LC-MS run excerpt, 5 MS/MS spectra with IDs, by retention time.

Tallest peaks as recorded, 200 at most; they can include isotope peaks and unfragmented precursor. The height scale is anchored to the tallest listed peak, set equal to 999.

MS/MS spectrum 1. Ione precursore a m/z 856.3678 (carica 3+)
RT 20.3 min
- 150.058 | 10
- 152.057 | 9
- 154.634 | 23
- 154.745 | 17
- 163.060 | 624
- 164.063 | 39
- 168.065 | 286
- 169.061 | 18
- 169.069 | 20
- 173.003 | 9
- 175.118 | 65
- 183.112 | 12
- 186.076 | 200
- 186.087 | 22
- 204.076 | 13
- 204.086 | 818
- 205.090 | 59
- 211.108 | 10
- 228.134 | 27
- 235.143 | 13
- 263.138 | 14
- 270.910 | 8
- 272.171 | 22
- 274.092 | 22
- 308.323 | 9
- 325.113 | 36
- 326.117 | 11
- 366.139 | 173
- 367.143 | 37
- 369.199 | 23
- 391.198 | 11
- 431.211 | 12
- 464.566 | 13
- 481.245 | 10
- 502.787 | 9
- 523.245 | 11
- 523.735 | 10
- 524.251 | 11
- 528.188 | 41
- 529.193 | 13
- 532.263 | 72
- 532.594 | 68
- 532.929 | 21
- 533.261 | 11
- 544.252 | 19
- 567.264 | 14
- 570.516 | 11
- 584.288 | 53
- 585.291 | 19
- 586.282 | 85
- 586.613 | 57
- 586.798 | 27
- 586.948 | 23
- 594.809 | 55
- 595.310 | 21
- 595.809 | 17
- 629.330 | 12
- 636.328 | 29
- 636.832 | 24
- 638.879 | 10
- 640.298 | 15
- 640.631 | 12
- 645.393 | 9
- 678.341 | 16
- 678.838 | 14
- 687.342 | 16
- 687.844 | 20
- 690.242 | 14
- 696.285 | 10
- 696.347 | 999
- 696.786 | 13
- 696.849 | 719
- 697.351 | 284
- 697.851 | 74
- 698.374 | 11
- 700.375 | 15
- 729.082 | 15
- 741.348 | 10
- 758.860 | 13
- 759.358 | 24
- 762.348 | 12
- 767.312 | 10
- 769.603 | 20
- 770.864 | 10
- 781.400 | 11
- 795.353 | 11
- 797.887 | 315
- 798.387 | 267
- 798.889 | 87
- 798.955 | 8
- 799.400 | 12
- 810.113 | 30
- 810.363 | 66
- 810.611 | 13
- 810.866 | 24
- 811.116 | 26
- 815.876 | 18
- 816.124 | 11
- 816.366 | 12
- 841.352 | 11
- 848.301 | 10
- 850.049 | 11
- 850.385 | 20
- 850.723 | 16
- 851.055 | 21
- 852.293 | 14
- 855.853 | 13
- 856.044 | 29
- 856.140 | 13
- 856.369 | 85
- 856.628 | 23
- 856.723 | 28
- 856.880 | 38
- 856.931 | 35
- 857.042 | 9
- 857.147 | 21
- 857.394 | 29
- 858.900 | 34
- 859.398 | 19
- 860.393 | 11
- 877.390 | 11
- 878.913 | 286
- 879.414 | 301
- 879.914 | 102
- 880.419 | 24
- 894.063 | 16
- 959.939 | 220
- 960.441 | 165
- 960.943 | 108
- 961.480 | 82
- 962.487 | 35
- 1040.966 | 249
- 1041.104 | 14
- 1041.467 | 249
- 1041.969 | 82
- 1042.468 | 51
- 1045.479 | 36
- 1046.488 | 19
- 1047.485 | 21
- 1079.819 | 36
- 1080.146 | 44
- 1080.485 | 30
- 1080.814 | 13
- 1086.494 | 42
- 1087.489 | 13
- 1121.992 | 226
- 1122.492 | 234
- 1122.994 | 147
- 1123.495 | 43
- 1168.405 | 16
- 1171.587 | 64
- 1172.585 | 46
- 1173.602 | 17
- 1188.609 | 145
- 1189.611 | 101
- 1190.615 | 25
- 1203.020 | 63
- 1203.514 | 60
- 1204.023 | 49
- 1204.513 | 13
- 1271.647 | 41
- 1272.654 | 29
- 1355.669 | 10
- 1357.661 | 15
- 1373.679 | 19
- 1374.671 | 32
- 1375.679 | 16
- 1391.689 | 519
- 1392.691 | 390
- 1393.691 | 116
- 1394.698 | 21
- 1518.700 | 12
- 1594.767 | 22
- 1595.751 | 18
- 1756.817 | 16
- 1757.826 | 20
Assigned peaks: 175.118 is y1 | 369.199 is y3 | 584.288 is y5 | 961.480 is y8 | 481.245 is y8(2+) | 228.134 is b2 | 391.198 is b3 | 567.264 is y5-NH3 | 781.400 is y7-NH3 | 211.108 is b2-NH3 | 168.065 is oxonium HexNAc-2H2O | 186.076 is oxonium HexNAc-H2O | 204.086 is oxonium HexNAc | 366.139 is oxonium HexHexNAc | 464.566 is Y1(3+) | 528.188 is oxonium Hex2HexNAc | 532.263 is Y2(3+) | 586.282 is Y3(3+) | 594.809 is Y0(2+) | 640.298 is Y4(3+) | 696.347 is Y1(2+) | 797.887 is Y2(2+) | 878.913 is Y3(2+) | 959.939 is Y4(2+) | 1040.966 is Y5(2+) | 1188.609 is Y0 | 1391.689 is Y1 | 1594.767 is Y2 | 1756.817 is Y3 | 856.369 is precursor(3+) | 186.087 is internal QG | 169.069 is oxonium HexNAc-2H2O M+1 | 205.090 is oxonium HexNAc M+1 | 367.143 is oxonium HexHexNAc M+1 | 529.193 is oxonium Hex2HexNAc M+1 | 532.594 is Y2(3+) M+1 | 532.929 is Y2(3+) M+2 | 533.261 is Y2(3+) M+3 | 585.291 is y5 M+1 | 586.613 is Y3(3+) M+1 | 586.948 is Y3(3+) M+2 | 595.310 is Y0(2+) M+1 | 595.809 is Y0(2+) M+2 | 640.631 is Y4(3+) M+1 | 696.849 is Y1(2+) M+1 | 697.351 is Y1(2+) M+2 | 697.851 is Y1(2+) M+3 | 798.387 is Y2(2+) M+1 | 798.889 is Y2(2+) M+2 | 879.414 is Y3(2+) M+1 | 879.914 is Y3(2+) M+2 | 880.419 is Y3(2+) M+3 | 960.441 is Y4(2+) M+1 | 960.943 is Y4(2+) M+2 | 962.487 is y8 M+1 | 1041.467 is Y5(2+) M+1 | 1041.969 is Y5(2+) M+2 | 1042.468 is Y5(2+) M+3 | 1189.611 is Y0 M+1 | 1190.615 is Y0 M+2 | 1392.691 is Y1 M+1 | 1393.691 is Y1 M+2 | 1394.698 is Y1 M+3 | 1757.826 is Y3 M+1
Top hit: LN(HexNAc2Hex6)YTLSQGHR
Probability: 0.90
Runners-up: n/a
Chemical formula: C103H167N19O56

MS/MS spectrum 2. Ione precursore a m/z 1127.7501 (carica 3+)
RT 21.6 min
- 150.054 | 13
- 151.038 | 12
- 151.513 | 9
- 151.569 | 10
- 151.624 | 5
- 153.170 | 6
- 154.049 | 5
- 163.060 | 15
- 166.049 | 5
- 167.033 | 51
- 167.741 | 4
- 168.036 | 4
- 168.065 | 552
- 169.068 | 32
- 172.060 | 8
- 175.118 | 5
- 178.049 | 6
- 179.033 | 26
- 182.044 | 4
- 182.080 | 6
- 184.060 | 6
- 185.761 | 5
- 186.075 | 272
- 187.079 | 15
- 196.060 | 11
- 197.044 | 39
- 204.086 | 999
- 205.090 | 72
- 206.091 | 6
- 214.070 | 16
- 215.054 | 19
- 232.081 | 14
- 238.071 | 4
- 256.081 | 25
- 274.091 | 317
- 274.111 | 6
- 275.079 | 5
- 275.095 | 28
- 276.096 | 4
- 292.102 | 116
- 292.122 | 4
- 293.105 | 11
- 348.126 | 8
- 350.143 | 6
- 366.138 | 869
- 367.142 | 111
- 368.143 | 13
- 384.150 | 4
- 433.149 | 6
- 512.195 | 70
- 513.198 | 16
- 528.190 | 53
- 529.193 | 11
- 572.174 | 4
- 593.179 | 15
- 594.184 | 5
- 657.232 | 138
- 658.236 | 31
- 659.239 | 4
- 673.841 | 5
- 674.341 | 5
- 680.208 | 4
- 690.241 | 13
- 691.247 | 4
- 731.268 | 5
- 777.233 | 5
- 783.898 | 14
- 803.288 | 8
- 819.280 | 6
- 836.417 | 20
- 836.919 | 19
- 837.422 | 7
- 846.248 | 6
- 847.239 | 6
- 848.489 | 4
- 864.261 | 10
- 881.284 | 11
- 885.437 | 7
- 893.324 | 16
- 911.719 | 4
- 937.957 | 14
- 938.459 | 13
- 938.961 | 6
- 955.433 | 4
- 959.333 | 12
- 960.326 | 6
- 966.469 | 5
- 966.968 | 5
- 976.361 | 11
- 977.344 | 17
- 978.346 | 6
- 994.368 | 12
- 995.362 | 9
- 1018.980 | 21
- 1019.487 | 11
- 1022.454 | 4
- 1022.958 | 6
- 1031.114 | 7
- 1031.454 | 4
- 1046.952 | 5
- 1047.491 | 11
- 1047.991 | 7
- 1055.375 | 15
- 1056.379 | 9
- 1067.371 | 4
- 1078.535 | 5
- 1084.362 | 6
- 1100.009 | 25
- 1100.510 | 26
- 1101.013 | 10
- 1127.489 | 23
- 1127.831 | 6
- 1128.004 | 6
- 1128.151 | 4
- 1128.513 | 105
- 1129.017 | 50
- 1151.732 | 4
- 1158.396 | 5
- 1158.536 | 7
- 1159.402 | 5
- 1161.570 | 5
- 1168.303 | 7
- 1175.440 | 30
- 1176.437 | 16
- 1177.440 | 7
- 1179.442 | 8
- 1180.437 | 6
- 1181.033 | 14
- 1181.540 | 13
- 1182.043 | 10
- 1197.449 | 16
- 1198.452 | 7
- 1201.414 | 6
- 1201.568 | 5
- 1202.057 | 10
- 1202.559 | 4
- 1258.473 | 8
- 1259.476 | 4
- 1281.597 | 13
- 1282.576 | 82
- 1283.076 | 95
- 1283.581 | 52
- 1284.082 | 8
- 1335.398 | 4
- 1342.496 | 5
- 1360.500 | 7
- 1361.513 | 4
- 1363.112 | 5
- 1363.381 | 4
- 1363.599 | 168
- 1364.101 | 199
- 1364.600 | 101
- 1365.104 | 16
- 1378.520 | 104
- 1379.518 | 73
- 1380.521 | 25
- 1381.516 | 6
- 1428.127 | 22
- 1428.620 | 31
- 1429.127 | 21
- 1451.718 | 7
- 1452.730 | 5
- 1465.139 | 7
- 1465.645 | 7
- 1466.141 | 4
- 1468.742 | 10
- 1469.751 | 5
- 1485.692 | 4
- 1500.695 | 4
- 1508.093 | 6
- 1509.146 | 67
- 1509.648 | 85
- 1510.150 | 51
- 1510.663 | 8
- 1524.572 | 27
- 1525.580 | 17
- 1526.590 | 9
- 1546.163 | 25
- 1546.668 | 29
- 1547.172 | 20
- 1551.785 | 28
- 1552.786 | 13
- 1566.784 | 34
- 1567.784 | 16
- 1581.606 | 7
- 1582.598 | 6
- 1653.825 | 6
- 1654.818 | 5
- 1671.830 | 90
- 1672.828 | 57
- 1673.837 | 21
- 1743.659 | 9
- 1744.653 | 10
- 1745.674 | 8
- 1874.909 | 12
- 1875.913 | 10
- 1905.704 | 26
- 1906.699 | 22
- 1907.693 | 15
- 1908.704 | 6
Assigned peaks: 593.179 is b5 | 881.284 is b8 | 994.368 is b9 | 976.361 is b9-H2O | 977.344 is b9-NH3 | 168.065 is oxonium HexNAc-2H2O | 186.075 is oxonium HexNAc-H2O | 204.086 is oxonium HexNAc | 274.091 is oxonium NeuAc-H2O | 292.102 is oxonium NeuAc | 366.138 is oxonium HexHexNAc | 512.195 is oxonium HexHexNAcFuc | 528.190 is oxonium Hex2HexNAc | 657.232 is oxonium HexHexNAcNeuAc | 1175.440 is Y0 | 1378.520 is Y1 | 1524.572 is Y1+Fuc | 1905.704 is Y4 | 275.079 is internal C(cam)N | 169.068 is oxonium HexNAc-2H2O M+1 | 187.079 is oxonium HexNAc-H2O M+1 | 205.090 is oxonium HexNAc M+1 | 206.091 is oxonium HexNAc M+2 | 275.095 is oxonium NeuAc-H2O M+1 | 276.096 is oxonium NeuAc-H2O M+2 | 293.105 is oxonium NeuAc M+1 | 367.142 is oxonium HexHexNAc M+1 | 368.143 is oxonium HexHexNAc M+2 | 513.198 is oxonium HexHexNAcFuc M+1 | 529.193 is oxonium Hex2HexNAc M+1 | 594.184 is b5 M+1 | 658.236 is oxonium HexHexNAcNeuAc M+1 | 659.239 is oxonium HexHexNAcNeuAc M+2 | 978.346 is b9-NH3 M+1 | 995.362 is b9 M+1 | 1176.437 is Y0 M+1 | 1177.440 is Y0 M+2 | 1379.518 is Y1 M+1 | 1380.521 is Y1 M+2 | 1381.516 is Y1 M+3 | 1525.580 is Y1+Fuc M+1 | 1526.590 is Y1+Fuc M+2 | 1906.699 is Y4 M+1 | 1907.693 is Y4 M+2 | 1908.704 is Y4 M+3
Top hit: ASC(cam)NC(cam)SNSIY plus an N-glycan near 2206 Da; its composition is open
Probability: 0.90
Runners-up: n/a

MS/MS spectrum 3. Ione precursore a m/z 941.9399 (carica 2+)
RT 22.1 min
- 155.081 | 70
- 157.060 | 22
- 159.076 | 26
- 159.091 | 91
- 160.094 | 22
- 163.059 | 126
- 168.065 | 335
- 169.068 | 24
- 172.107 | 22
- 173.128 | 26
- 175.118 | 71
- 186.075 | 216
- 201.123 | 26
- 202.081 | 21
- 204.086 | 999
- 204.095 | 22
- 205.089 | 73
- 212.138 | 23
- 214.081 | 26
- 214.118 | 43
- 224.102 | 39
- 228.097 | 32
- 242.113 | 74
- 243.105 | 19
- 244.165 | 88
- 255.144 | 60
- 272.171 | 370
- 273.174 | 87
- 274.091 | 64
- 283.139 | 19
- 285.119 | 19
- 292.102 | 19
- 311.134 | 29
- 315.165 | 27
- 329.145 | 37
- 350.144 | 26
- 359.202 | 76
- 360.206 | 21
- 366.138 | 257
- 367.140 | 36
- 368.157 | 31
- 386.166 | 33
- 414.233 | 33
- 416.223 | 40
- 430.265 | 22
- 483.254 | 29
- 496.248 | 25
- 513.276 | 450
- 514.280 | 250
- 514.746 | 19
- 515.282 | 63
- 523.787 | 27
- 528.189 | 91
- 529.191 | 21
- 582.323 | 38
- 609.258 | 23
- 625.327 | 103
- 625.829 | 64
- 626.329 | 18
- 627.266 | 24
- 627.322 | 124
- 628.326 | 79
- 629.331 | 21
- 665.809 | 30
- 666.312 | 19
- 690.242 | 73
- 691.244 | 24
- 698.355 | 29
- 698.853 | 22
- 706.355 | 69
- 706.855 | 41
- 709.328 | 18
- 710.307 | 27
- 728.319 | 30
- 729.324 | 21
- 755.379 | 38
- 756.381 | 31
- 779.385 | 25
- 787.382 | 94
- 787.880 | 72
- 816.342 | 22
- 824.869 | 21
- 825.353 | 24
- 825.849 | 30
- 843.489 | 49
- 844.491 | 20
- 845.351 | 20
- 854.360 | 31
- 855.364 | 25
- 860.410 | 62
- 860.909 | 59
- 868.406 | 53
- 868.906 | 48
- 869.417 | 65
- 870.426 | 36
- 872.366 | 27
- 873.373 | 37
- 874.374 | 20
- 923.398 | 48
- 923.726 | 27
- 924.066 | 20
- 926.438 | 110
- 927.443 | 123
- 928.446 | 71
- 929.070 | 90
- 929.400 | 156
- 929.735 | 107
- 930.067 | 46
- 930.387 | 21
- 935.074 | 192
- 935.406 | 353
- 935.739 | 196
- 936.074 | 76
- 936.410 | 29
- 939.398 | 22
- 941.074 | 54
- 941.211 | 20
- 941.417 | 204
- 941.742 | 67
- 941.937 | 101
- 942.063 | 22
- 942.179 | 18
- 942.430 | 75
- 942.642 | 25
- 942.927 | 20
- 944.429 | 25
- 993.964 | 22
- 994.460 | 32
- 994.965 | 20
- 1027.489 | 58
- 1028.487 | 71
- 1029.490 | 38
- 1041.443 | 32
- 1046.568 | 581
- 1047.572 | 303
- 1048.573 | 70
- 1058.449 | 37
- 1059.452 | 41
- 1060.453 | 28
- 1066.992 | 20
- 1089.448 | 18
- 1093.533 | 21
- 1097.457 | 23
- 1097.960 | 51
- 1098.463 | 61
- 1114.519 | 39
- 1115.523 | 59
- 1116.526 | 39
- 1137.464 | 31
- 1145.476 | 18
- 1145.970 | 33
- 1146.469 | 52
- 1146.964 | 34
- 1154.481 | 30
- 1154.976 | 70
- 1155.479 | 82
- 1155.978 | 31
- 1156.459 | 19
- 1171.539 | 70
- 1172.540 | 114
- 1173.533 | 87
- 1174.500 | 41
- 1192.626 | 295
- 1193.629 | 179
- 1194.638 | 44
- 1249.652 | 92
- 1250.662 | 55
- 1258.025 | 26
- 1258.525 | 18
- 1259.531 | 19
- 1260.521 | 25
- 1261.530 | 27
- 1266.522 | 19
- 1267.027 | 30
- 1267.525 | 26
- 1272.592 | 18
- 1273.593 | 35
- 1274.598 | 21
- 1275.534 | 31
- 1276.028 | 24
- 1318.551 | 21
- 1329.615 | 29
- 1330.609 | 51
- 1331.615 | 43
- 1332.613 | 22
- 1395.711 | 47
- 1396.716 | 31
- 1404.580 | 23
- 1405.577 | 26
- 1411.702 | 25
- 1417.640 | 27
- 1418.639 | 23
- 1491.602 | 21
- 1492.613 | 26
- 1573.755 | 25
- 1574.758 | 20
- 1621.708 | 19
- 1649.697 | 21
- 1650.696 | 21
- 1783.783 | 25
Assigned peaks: 244.165 is y2 | 201.123 is b2 | 315.165 is b3 | 414.233 is b4 | 483.254 is b5-H2O | 582.323 is b6-H2O | 173.128 is a2 | 168.065 is oxonium HexNAc-2H2O | 186.075 is oxonium HexNAc-H2O | 204.086 is oxonium HexNAc | 366.138 is oxonium HexHexNAc | 523.787 is Y1(2+) | 528.189 is oxonium Hex2HexNAc | 625.327 is Y2(2+) | 698.355 is Y2+Fuc(2+) | 706.355 is Y3(2+) | 787.382 is Y4(2+) | 843.489 is Y0 | 868.406 is Y5(2+) | 1046.568 is Y1 | 1192.626 is Y1+Fuc | 1249.652 is Y2 | 1395.711 is Y2+Fuc | 1411.702 is Y3 | 1573.755 is Y4 | 214.118 is internal VN | 169.068 is oxonium HexNAc-2H2O M+1 | 205.089 is oxonium HexNAc M+1 | 367.140 is oxonium HexHexNAc M+1 | 529.191 is oxonium Hex2HexNAc M+1 | 625.829 is Y2(2+) M+1 | 626.329 is Y2(2+) M+2 | 698.853 is Y2+Fuc(2+) M+1 | 706.855 is Y3(2+) M+1 | 787.880 is Y4(2+) M+1 | 844.491 is Y0 M+1 | 868.906 is Y5(2+) M+1 | 1047.572 is Y1 M+1 | 1048.573 is Y1 M+2 | 1193.629 is Y1+Fuc M+1 | 1194.638 is Y1+Fuc M+2 | 1250.662 is Y2 M+1 | 1396.716 is Y2+Fuc M+1 | 1574.758 is Y4 M+1
Top hit: TVNVSVPK, glycosylated (about 1038 Da of glycan, composition uncertain), taking the precursor as the M+1 isotope peak
Probability: 0.90
Runners-up: n/a

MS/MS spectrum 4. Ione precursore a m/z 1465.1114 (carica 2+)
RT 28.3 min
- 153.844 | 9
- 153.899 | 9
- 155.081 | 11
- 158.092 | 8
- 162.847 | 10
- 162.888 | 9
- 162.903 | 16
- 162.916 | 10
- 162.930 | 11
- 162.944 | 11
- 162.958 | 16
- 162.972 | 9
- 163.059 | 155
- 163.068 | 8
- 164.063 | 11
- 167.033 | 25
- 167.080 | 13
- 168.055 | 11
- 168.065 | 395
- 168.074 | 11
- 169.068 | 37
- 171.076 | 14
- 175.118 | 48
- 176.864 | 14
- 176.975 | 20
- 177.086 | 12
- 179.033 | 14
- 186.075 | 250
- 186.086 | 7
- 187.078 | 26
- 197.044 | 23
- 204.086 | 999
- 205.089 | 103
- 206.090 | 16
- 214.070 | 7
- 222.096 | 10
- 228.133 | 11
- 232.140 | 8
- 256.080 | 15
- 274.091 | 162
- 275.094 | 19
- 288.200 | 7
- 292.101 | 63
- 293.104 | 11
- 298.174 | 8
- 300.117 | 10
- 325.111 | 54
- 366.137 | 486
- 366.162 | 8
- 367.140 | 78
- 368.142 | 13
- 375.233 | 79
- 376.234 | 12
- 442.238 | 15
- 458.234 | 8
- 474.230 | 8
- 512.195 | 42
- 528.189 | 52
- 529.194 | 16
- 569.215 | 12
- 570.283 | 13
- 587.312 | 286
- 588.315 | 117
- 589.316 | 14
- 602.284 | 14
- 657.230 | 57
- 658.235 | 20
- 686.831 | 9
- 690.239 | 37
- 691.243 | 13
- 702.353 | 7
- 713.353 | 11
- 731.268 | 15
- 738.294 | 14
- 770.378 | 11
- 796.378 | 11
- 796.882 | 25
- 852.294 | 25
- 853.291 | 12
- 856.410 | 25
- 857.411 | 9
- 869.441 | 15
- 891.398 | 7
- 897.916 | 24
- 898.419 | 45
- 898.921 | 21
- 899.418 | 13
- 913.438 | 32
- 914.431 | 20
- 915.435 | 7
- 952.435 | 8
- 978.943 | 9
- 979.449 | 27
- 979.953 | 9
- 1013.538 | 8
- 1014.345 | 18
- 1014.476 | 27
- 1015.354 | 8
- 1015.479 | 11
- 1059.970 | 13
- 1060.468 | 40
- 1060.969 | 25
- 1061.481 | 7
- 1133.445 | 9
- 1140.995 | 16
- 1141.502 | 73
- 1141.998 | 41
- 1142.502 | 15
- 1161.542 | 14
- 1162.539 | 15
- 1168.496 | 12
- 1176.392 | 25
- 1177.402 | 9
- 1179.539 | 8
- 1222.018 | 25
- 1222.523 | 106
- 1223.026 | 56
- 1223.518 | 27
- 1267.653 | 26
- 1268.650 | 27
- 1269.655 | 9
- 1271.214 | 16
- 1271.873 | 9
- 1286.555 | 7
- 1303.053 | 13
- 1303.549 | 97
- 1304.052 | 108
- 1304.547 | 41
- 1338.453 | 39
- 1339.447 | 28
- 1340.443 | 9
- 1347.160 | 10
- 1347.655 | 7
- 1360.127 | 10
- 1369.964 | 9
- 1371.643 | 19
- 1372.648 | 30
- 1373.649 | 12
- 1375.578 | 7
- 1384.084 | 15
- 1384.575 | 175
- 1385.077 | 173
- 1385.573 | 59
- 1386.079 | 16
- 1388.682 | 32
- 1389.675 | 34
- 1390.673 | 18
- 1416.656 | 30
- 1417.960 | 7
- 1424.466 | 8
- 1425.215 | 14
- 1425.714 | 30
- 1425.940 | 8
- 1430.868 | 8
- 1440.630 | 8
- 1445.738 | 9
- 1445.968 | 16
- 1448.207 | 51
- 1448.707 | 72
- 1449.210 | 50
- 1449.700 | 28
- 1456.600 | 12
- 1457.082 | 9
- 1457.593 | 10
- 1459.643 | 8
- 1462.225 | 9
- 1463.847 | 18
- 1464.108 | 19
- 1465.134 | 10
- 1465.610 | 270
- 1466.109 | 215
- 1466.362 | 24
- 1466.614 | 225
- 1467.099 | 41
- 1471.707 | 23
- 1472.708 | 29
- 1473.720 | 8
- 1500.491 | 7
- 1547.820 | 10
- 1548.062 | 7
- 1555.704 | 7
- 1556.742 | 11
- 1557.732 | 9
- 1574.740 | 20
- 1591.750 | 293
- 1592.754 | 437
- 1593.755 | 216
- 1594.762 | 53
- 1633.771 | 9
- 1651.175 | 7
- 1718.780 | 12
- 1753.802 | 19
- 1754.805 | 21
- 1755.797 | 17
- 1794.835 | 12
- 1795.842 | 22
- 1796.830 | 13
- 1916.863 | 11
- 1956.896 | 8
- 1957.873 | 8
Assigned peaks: 175.118 is y1 | 375.233 is y3 | 587.312 is y5 | 856.410 is y8 | 913.438 is y9 | 1014.476 is y10 | 1161.542 is y11 | 228.133 is b2 | 570.283 is y5-NH3 | 168.065 is oxonium HexNAc-2H2O | 186.075 is oxonium HexNAc-H2O | 204.086 is oxonium HexNAc | 366.137 is oxonium HexHexNAc | 528.189 is oxonium Hex2HexNAc | 796.378 is Y1(2+) | 897.916 is Y2(2+) | 1059.970 is Y4(2+) | 1140.995 is Y5(2+) | 1388.682 is Y0 | 1591.750 is Y1 | 1794.835 is Y2 | 155.081 is internal GP | 300.117 is internal PDS | 569.215 is internal PGDPDS | 169.068 is oxonium HexNAc-2H2O M+1 | 187.078 is oxonium HexNAc-H2O M+1 | 205.089 is oxonium HexNAc M+1 | 206.090 is oxonium HexNAc M+2 | 367.140 is oxonium HexHexNAc M+1 | 368.142 is oxonium HexHexNAc M+2 | 376.234 is y3 M+1 | 529.194 is oxonium Hex2HexNAc M+1 | 588.315 is y5 M+1 | 589.316 is y5 M+2 | 857.411 is y8 M+1 | 898.419 is Y2(2+) M+1 | 898.921 is Y2(2+) M+2 | 899.418 is Y2(2+) M+3 | 1015.479 is y10 M+1 | 1162.539 is y11 M+1 | 1389.675 is Y0 M+1 | 1390.673 is Y0 M+2 | 1592.754 is Y1 M+1 | 1593.755 is Y1 M+2 | 1594.762 is Y1 M+3 | 1795.842 is Y2 M+1 | 1796.830 is Y2 M+2
Top hit: LNFTGPGDPDSIR plus an N-glycan near 1541 Da; its composition is open
Probability: 0.90
Runners-up: n/a

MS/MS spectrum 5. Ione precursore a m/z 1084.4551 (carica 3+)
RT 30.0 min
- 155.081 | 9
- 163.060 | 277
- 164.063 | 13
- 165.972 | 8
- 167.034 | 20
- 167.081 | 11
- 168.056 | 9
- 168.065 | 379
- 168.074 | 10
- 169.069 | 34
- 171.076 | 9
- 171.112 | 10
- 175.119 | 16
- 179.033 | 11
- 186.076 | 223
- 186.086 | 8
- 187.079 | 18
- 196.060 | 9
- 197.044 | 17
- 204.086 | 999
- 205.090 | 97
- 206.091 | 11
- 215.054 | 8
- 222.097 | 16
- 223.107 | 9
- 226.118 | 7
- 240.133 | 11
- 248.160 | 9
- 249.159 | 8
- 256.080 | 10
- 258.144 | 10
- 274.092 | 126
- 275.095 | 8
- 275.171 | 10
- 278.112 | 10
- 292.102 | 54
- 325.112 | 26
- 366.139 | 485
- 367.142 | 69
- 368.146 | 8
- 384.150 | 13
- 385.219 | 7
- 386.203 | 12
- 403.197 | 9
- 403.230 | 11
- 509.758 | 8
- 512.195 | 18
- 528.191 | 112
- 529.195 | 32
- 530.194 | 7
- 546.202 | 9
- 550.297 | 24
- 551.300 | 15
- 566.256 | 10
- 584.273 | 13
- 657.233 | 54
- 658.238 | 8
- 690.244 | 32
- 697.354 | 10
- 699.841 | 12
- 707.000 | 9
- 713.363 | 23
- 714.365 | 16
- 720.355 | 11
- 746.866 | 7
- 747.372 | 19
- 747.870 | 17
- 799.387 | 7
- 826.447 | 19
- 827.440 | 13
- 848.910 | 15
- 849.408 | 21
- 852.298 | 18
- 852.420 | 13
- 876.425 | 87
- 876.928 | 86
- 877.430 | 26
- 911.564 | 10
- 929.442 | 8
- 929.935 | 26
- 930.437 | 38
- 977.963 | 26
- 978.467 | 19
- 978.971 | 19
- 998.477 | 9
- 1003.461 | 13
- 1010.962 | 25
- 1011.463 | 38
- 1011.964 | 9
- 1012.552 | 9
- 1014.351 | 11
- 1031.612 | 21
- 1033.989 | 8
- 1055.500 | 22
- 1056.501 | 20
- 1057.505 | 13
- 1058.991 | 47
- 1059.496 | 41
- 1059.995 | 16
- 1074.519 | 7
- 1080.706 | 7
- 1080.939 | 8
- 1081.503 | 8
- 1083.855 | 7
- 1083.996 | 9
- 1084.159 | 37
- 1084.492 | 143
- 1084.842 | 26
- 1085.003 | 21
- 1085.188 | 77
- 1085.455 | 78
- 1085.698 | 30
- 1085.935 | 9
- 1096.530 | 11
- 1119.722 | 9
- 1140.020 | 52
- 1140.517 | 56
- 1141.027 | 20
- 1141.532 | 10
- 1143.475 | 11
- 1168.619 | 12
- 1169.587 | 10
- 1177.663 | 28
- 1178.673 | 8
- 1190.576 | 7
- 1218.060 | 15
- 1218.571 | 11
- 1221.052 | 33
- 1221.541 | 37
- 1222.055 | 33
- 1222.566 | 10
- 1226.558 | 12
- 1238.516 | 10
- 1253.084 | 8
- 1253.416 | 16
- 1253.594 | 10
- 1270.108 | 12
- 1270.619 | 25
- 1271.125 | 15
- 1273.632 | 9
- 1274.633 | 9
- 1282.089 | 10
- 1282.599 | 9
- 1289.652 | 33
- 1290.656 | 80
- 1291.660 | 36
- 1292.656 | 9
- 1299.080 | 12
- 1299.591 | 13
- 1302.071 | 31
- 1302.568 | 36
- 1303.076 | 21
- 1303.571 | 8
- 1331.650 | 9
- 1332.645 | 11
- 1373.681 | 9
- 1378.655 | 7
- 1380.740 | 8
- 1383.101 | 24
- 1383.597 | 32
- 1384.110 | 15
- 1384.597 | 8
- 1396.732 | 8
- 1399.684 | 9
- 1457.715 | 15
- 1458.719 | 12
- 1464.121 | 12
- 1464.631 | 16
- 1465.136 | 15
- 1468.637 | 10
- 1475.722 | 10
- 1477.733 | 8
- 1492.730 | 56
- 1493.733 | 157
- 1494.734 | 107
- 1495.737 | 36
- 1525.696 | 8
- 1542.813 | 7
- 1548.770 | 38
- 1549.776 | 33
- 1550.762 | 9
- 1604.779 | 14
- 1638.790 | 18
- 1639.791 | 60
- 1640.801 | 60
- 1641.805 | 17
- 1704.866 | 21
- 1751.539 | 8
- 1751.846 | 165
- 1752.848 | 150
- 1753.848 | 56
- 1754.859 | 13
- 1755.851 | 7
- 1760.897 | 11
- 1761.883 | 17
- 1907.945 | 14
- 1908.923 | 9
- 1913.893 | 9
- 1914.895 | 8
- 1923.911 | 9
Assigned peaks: 852.420 is y8 | 258.144 is b3 | 584.273 is b5 | 240.133 is b3-H2O | 566.256 is b5-H2O | 168.065 is oxonium HexNAc-2H2O | 186.076 is oxonium HexNAc-H2O | 204.086 is oxonium HexNAc | 366.139 is oxonium HexHexNAc | 528.191 is oxonium Hex2HexNAc | 876.425 is Y1(2+) | 977.963 is Y2(2+) | 1058.991 is Y3(2+) | 1140.020 is Y4(2+) | 1221.052 is Y5(2+) | 1548.770 is Y0 | 1751.846 is Y1 | 171.112 is internal IG | 169.069 is oxonium HexNAc-2H2O M+1 | 187.079 is oxonium HexNAc-H2O M+1 | 205.090 is oxonium HexNAc M+1 | 206.091 is oxonium HexNAc M+2 | 367.142 is oxonium HexHexNAc M+1 | 368.146 is oxonium HexHexNAc M+2 | 529.195 is oxonium Hex2HexNAc M+1 | 530.194 is oxonium Hex2HexNAc M+2 | 876.928 is Y1(2+) M+1 | 877.430 is Y1(2+) M+2 | 978.467 is Y2(2+) M+1 | 978.971 is Y2(2+) M+2 | 1059.496 is Y3(2+) M+1 | 1059.995 is Y3(2+) M+2 | 1140.517 is Y4(2+) M+1 | 1141.027 is Y4(2+) M+2 | 1141.532 is Y4(2+) M+3 | 1549.776 is Y0 M+1 | 1752.848 is Y1 M+1 | 1753.848 is Y1 M+2 | 1754.859 is Y1 M+3
Top hit: GISYYIGAQSNFTK with an N-glycan of about 1703 Da, composition not settled
Probability: 0.90
Runners-up: n/a

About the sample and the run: Proteins were subjected to digestion with trypsin. Method used for fragmentation: HCD.